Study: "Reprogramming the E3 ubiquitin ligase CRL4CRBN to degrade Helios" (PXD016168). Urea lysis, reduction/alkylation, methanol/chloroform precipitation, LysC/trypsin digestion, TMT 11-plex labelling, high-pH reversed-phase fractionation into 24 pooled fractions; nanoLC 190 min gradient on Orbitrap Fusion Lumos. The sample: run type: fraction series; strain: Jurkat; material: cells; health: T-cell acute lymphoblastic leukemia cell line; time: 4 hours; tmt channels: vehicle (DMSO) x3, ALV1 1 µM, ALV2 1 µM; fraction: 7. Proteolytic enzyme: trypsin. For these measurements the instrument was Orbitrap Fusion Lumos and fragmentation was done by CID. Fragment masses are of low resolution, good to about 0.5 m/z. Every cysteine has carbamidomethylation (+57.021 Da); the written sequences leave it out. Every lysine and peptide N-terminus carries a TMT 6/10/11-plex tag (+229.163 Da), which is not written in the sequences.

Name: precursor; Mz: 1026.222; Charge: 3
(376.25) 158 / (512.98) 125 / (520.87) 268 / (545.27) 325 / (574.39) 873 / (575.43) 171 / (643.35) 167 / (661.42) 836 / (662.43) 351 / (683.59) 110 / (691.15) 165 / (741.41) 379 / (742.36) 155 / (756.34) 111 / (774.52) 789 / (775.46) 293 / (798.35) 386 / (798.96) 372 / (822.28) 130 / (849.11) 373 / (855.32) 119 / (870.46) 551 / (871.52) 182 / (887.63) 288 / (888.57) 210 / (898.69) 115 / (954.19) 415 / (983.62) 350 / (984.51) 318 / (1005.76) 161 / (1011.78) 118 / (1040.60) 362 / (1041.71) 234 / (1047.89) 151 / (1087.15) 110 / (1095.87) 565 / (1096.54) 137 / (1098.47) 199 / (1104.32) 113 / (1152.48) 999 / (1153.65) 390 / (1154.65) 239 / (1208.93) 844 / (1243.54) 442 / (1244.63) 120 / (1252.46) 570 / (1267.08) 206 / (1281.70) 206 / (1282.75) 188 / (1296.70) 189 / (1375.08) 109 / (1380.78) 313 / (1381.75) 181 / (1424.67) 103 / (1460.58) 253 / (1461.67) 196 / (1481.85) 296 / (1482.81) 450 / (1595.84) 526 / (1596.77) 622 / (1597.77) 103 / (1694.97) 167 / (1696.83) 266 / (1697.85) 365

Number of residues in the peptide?
24 residues long.

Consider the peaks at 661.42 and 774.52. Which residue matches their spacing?
Peak-to-peak difference 113.10; matches leucine or isoleucine (L/I), residue mass 113.08.

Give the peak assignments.
376.25 -> y1+, 574.39 -> y3+, 661.42 -> y4+, 774.52 -> y5+, 887.63 -> y6+, 512.98 -> y7++, 1595.84 -> y12+, 798.35 -> y12++, 1696.83 -> y13+, 849.11 -> y13++, 898.69 -> y14++, 1047.89 -> y17++, 1104.32 -> y18++, 1267.08 -> y21++, 1375.08 -> y23++, 545.27 -> b3+, 870.46 -> b6+, 983.62 -> b7+, 1040.60 -> b8+, 520.87 -> b8++, 1281.70 -> b10+, 1380.78 -> b11+, 691.15 -> b11++, 1481.85 -> b12+, 1095.87 -> b18++, 1152.48 -> b19++, 1208.93 -> b20++, 1252.46 -> b21++, 643.35 -> y4-H2O+, 741.41 -> b5+ or b12++, 575.43 -> y3+ M+1, 662.43 -> y4+ M+1, 775.46 -> y5+ M+1, 871.52 -> b6+ M+1, 888.57 -> y6+ M+1, 1041.71 -> b8+ M+1, 1282.75 -> b10+ M+1, 1381.75 -> b11+ M+1, 1596.77 -> y12+ M+1

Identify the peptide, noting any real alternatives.
VSEPVEIGIQVTPDEDDHLLSPTK
Confidence in the match: confident, 99%

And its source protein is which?
B-cell lymphoma/leukemia 11B (BCL11B, Q9C0K0), residues 109 to 132.